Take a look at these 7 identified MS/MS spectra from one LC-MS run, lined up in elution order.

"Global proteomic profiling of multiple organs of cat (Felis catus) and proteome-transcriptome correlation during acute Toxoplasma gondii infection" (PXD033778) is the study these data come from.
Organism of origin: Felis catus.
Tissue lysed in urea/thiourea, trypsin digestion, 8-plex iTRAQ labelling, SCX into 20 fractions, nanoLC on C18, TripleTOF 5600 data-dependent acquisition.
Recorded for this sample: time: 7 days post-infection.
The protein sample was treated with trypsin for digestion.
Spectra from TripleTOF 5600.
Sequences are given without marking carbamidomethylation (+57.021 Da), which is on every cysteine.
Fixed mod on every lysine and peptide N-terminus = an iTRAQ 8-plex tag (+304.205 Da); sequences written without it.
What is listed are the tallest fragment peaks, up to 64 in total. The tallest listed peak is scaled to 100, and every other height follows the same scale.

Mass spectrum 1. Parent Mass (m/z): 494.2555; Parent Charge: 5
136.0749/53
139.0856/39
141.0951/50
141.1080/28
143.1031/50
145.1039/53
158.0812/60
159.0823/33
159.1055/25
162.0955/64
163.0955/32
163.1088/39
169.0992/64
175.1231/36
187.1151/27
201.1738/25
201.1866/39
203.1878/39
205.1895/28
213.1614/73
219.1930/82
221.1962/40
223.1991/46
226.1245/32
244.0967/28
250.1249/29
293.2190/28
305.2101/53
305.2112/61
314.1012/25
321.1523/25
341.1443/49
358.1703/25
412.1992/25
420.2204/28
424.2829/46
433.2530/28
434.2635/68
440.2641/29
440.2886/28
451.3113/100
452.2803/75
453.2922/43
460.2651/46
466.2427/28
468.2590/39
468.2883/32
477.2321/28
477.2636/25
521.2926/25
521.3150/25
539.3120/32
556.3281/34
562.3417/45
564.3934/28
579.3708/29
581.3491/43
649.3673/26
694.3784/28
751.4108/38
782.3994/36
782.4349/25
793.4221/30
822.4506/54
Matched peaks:
m/z 451.3113: y1 +K
m/z 579.3708: y2 +Q
m/z 751.4108: y4 +GD
m/z 822.4506: y5 +A
m/z 460.2651: y6^2 +P
m/z 452.2803: b1 +F
m/z 539.3120: b2 +S
m/z 782.3994: b4 +QD
m/z 562.3417: y2-NH3
m/z 521.2926: b2-H2O
m/z 649.3673: b3-H2O
m/z 424.2829: a1
m/z 341.1443: PAGD internal
m/z 305.2112: tag ion
Hits: {"FSQDTDDAPVPAPAGDQK": "90%"}
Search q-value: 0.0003
Protein match: Nucleobindin-1 (NUCB1, A0ABI8A8I7)
Location: 441-458

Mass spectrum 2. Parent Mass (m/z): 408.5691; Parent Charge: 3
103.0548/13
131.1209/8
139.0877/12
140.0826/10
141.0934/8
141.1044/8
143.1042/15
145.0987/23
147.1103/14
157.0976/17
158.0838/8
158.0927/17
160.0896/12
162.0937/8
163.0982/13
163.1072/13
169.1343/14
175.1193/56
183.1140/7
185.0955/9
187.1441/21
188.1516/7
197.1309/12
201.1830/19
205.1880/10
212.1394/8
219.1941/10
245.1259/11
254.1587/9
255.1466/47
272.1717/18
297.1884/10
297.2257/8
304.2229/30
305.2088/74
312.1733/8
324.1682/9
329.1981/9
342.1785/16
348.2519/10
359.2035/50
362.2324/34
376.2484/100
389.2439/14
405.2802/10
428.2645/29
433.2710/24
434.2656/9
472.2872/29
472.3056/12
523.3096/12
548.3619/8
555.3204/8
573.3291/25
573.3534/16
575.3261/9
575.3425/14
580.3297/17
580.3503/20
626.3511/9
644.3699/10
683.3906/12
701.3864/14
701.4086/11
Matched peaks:
m/z 175.1193: y1 +R
m/z 272.1717: y2 +P
m/z 359.2035: y3 +S
m/z 472.2872: y4 +L
m/z 573.3291: y5 +T
m/z 644.3699: y6 +A
m/z 701.3864: y7 +G
m/z 376.2484: b1 +A
m/z 523.3096: b2 +F
m/z 580.3297: b3 +G
m/z 158.0927: y1-NH3
m/z 254.1587: y2-H2O
m/z 255.1466: y2-NH3
m/z 342.1785: y3-NH3
m/z 555.3204: y5-H2O
m/z 626.3511: y6-H2O
m/z 683.3906: y7-H2O
m/z 348.2519: a1
m/z 305.2088: tag ion
Hits: {"AFGATLSPR": "99%"}
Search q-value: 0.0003
Protein match: LRRCT domain-containing protein (GP5, A0ABI8ABK3)
Location: 318-326

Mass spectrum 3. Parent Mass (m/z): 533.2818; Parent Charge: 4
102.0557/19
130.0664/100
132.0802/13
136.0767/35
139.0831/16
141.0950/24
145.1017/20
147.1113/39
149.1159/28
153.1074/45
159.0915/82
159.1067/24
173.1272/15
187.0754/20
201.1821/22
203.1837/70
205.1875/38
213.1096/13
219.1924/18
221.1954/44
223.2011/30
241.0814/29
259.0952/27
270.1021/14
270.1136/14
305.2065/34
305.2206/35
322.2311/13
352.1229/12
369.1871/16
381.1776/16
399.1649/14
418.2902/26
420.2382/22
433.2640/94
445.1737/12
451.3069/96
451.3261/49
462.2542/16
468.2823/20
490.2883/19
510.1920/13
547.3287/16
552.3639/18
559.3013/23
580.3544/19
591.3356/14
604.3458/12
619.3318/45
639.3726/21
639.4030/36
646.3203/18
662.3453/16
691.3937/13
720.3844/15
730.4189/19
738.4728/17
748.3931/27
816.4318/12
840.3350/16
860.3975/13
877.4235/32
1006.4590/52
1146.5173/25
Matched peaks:
m/z 451.3261: y1 +K
m/z 552.3639: y2 +T
m/z 639.4030: y3 +S
m/z 738.4728: y4 +V
m/z 433.2640: b1 +Q
m/z 490.2883: b2 +G
m/z 619.3318: b3 +E
m/z 877.4235: b5 +EE
m/z 1006.4590: b6 +E
m/z 860.3975: b5-NH3
m/z 591.3356: a3
m/z 445.1737: EEW internal
m/z 102.0557: Imm-E
m/z 159.0915: Imm-W
Hits: {"QGEEEEWTVVSTK": "99%"}
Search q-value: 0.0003
Protein match: Titin (TTN, A0ABI8A553)
Location: 29350-29362

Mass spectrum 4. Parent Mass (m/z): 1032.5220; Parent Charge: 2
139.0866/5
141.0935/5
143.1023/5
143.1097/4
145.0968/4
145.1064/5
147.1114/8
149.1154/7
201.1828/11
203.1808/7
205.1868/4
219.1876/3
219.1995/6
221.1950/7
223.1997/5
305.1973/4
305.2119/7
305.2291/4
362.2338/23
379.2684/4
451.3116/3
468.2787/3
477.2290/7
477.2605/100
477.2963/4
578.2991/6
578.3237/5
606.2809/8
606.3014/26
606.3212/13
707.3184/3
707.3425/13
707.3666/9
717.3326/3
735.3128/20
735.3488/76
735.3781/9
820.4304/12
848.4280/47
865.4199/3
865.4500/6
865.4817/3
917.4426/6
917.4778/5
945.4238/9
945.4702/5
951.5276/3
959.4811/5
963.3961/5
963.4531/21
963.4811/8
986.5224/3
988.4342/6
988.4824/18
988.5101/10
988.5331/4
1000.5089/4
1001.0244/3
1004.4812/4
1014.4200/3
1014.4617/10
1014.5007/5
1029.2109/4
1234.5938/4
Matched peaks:
m/z 451.3116: y1 +K
m/z 468.2787: b1 +Y
m/z 959.4811: b5
m/z 1234.5938: b7 +FQ
m/z 305.2119: tag ion
Hits: {"YTFENFQYESK": "90%"}
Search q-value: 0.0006
Protein match: Myozenin 2 (MYOZ2, A0ABI7XLX0)
Location: 94-104

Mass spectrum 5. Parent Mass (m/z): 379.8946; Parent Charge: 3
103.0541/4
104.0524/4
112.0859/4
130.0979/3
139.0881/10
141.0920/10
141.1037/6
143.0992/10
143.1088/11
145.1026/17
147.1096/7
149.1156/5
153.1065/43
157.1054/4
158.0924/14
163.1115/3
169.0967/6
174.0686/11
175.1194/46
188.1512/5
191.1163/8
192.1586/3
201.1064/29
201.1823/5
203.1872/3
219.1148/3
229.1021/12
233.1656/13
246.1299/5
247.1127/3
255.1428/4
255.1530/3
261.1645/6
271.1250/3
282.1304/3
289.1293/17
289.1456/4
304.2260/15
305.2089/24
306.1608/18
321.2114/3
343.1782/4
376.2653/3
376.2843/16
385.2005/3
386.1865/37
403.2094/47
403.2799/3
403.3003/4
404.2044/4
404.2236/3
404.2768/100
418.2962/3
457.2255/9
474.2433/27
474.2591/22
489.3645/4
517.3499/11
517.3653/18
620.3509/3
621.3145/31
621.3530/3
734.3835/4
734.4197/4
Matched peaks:
m/z 175.1194: y1 +R
m/z 306.1608: y2 +M
m/z 403.2094: y3 +P
m/z 474.2433: y4 +A
m/z 621.3145: y5 +F
m/z 734.3835: y6 +L
m/z 404.2768: b1 +V
m/z 517.3653: b2 +L
m/z 158.0924: y1-NH3
m/z 289.1293: y2-NH3
m/z 385.2005: y3-H2O
m/z 386.1865: y3-NH3
m/z 457.2255: y4-NH3
m/z 376.2843: a1
m/z 489.3645: a2
m/z 169.0967: AP internal
m/z 104.0524: Imm-M
m/z 112.0859: Imm-R-NH3
m/z 305.2089: tag ion
Hits: {"VLFAPMR": "99%"}
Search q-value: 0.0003

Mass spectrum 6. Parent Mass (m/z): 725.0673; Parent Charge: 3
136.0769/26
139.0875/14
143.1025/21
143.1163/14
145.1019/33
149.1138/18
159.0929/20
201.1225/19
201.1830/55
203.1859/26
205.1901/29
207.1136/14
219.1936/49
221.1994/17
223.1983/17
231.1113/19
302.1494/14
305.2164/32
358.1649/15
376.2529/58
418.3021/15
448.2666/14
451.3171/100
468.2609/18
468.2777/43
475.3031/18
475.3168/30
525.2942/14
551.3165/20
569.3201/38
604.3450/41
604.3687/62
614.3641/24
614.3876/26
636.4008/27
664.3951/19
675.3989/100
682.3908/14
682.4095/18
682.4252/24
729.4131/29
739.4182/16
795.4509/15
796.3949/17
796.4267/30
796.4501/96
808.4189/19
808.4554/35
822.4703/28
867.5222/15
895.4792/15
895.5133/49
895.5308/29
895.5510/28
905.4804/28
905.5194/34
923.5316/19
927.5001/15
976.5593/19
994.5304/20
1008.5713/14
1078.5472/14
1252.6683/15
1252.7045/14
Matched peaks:
m/z 451.3171: y1 +K
m/z 636.4008: y3 +GQ
m/z 808.4554: y5 +GD
m/z 468.2777: b1 +Y
m/z 569.3201: b2 +T
m/z 682.4095: b3 +L
m/z 796.4501: b4 +N
m/z 895.5133: b5 +V
m/z 1252.6683: b8 +LED
m/z 551.3165: b2-H2O
m/z 664.3951: b3-H2O
m/z 867.5222: a5
m/z 136.0769: Imm-Y
Hits: {"YTLNVLEDLGDGQK": "99%"}
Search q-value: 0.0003
Protein match: Plastin-3 (PLS3, A0ABI7VY50)
Location: 514-527

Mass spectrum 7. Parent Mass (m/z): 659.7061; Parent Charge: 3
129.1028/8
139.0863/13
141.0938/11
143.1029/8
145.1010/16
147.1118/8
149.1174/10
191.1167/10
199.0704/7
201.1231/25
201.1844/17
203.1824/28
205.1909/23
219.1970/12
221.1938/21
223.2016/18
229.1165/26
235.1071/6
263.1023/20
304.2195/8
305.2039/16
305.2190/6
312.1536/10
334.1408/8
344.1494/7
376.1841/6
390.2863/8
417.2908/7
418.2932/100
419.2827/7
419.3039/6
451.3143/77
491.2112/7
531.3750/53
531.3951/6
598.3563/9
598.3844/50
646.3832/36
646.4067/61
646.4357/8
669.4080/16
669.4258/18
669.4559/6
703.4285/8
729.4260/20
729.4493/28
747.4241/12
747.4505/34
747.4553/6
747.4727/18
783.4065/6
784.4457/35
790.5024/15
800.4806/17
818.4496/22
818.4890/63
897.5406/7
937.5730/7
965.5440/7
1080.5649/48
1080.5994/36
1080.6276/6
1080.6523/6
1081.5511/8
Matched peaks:
m/z 451.3143: y1 +K
m/z 598.3844: y2 +F
m/z 669.4258: y3 +A
m/z 784.4457: y4 +D
m/z 897.5406: y5 +L
m/z 418.2932: b1 +L
m/z 531.3750: b2 +L
m/z 646.4067: b3 +D
m/z 747.4553: b4 +T
m/z 818.4890: b5 +A
m/z 965.5440: b6 +F
m/z 1080.5994: b7 +D
m/z 729.4493: b4-H2O
m/z 800.4806: b5-H2O
m/z 201.1231: LD-CO internal
m/z 229.1165: LD internal
m/z 235.1071: FD-CO internal
m/z 263.1023: FD internal
m/z 334.1408: AFD internal
m/z 376.1841: FDL internal
m/z 491.2112: FDLD internal
Hits: {"LLDTAFDLDAFK": "99%"}
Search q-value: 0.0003
Protein match: 2-oxoglutarate dehydrogenase complex component E1 (OGDH, A0ABI7XWC9)
Location: 1201-1212